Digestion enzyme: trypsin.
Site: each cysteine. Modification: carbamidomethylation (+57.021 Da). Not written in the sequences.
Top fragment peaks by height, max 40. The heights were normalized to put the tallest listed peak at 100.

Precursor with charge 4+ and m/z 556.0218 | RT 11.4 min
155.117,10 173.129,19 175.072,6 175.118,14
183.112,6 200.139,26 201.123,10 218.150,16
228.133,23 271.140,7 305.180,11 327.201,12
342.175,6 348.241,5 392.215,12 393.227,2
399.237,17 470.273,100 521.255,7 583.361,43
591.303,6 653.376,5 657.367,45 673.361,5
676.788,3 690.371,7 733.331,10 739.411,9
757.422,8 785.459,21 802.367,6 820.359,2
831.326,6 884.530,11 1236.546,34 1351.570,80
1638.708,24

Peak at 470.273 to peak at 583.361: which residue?
Between the peaks lies a gap of 113.088, matching leucine or isoleucine (L/I), for which the residue mass is 113.084.

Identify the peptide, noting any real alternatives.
{"KAQAALSSLDSNNREDESSAK": "99%"}

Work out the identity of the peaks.
  175.072 int. SS
  183.112 b2-NH3
  200.139 b2
  201.123 y2-NH3
  218.150 y2
  271.140 int. AQA
  305.180 y3
  342.175 int. AQAA
  392.215 y4
  399.237 b4
  470.273 b5
  521.255 y5
  583.361 b6
  739.411 b8-H2O
  757.422 b8
  1236.546 y11
  1351.570 y12
  1638.708 y15